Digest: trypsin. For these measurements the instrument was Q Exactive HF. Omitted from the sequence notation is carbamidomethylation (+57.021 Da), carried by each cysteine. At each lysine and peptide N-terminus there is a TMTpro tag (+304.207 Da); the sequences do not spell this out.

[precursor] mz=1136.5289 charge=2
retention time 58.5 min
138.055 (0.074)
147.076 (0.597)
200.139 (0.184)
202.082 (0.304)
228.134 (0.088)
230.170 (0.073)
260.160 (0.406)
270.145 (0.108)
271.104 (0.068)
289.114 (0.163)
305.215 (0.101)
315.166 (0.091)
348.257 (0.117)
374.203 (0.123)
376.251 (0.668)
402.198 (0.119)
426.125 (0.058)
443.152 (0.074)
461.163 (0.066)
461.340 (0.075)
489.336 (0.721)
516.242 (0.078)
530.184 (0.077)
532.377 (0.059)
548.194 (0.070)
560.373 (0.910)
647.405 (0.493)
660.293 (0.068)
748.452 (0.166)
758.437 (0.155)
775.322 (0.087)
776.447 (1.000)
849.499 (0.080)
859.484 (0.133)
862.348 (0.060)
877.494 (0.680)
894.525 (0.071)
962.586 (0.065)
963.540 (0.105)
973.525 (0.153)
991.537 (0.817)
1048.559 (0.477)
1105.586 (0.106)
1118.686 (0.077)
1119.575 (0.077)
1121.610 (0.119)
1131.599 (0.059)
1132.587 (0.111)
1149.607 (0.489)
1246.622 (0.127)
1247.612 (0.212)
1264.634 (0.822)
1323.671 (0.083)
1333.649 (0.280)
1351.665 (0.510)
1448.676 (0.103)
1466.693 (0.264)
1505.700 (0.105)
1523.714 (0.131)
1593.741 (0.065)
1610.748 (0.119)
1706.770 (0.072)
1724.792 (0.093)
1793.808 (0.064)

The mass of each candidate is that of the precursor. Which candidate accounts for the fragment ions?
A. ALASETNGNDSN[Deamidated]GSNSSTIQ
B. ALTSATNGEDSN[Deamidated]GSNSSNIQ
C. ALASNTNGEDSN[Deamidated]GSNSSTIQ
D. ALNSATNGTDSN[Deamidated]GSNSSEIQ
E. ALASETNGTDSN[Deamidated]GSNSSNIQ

Best fit: E

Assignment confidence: 99%
What each peak is: y1 (147.076) | NI-CO internal (200.139) | SN internal (202.082) | NI internal (228.134) | y2 (260.160) | SNS-H2O internal (271.104) | SNS internal (289.114) | tag ion (305.215) | SNI internal (315.166) | a1 (348.257) | y3 (374.203) | b1 (376.251) | SSNI internal (402.198) | a2 (461.340) | b2 (489.336) | a3 (532.377) | b3 (560.373) | b4 (647.405) | a5 (748.452) | b5-H2O (758.437) | b5 (776.447) | a6 (849.499) | b6-H2O (859.484) | b6 (877.494) | a7 (963.540) | b7-H2O (973.525) | b7 (991.537) | b8 (1048.559) | a9 (1121.610) | b9-H2O (1131.599) | b9-NH3 (1132.587) | b9 (1149.607) | b10-H2O (1246.622) | b10-NH3 (1247.612) | b10 (1264.634) | a11 (1323.671) | b11-H2O (1333.649) | b11 (1351.665) | b12-H2O (1448.676) | b12 (1466.693) | b13-H2O (1505.700) | b13 (1523.714) | b14 (1610.748) | b15-H2O (1706.770) | b15 (1724.792) | b16-H2O (1793.808)